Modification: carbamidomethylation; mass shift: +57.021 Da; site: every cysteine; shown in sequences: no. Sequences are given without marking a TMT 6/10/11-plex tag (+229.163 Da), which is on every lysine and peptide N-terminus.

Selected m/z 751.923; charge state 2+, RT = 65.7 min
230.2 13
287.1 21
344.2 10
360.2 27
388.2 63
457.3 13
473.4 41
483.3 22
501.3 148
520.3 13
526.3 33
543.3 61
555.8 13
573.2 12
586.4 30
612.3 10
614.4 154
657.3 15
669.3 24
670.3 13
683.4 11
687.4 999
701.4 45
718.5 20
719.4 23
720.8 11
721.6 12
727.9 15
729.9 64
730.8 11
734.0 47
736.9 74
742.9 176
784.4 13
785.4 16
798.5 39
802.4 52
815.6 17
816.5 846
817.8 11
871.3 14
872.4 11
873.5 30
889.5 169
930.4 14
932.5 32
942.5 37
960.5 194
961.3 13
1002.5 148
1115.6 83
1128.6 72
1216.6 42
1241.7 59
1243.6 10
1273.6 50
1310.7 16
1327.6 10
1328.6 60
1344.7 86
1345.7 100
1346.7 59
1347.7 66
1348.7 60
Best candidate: GTLLSDGSPALSR 0.99
Elemental formula: C61[13C]4H112N17[15N]O22 | Share of listed intensity explained: 80% | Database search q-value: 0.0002 | From protein: Rho guanine nucleotide exchange factor 18 (ARHGEF18, Q6ZSZ5) | Measured neutral mass: 1501.831 Da
Annotated peaks: 287.1 (b1) | 360.2 (a2) | 388.2 (b2) | 473.4 (a3) | 483.3 (b3-H2O) | 501.3 (b3) | 526.3 (y5-NH3) | 543.3 (y5) | 586.4 (a4) | 614.4 (b4) | 669.3 (y7-H2O) | 687.4 (y7) | 701.4 (b5) | 742.9 (p-H2O++) | 798.5 (b6-H2O) | 802.4 (y8) | 816.5 (b6) | 873.5 (b7) | 889.5 (y9) | 932.5 (a8) | 942.5 (b8-H2O) | 960.5 (b8) | 961.3 (b8 13C) | 1002.5 (y10) | 1115.6 (y11) | 1128.6 (b10) | 1216.6 (y12) | 1241.7 (b11) | 1328.6 (b12)

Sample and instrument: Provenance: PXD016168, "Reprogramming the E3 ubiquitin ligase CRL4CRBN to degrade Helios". Sample source (organism): Homo sapiens. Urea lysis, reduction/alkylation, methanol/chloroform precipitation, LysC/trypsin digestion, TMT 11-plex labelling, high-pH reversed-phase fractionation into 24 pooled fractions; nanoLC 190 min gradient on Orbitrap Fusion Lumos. Experimental condition: run type: fraction series; strain: Jurkat; material: cells; health: T-cell acute lymphoblastic leukemia cell line; time: 4 hours; tmt channels: vehicle (DMSO) x3, ALV1 1 µM, ALV2 1 µM; fraction: 1. Digestion enzyme: trypsin. Recorded with CID fragmentation (instrument: Orbitrap Fusion Lumos). Fragment m/z values are accurate only to about 0.5.